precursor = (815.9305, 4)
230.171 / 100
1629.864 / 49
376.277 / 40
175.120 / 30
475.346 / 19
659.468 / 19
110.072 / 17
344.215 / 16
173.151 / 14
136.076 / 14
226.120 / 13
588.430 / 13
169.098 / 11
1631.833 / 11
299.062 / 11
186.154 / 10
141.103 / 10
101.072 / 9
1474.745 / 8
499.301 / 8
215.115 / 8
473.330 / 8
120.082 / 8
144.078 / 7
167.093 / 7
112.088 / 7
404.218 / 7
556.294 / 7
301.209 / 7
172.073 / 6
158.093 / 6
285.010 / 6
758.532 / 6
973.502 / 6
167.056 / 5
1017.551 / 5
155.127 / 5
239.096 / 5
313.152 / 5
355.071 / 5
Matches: {"(tmt)-NPDGTIYQRPFGGHTANYGEK(tmt)PVQR": "tentative, 60%"}
Precursor neutral mass: 3259.693 Da
Explained peaks: 101.072 (imm. Q); 110.072 (imm. H); 112.088 (imm. R-NH3); 120.082 (imm. F); 136.076 (imm. Y); 158.093 (y1-NH3); 175.120 (y1); 230.171 (tag ion); 344.215 (b1); 499.301 (y4); 556.294 (b3); 973.502 (b7-NH3)

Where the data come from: Derived from Cupriavidus necator H16. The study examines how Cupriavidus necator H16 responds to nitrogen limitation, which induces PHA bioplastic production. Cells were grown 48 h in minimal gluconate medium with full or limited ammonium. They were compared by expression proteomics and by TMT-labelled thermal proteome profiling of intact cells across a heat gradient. Experimental condition: strain: H16; material: cells. Proteins were proteolysed with trypsin. Acquisition instrument: Q Exactive. Where isotope peaks gave a fragment's charge, it was converted to its singly charged m/z.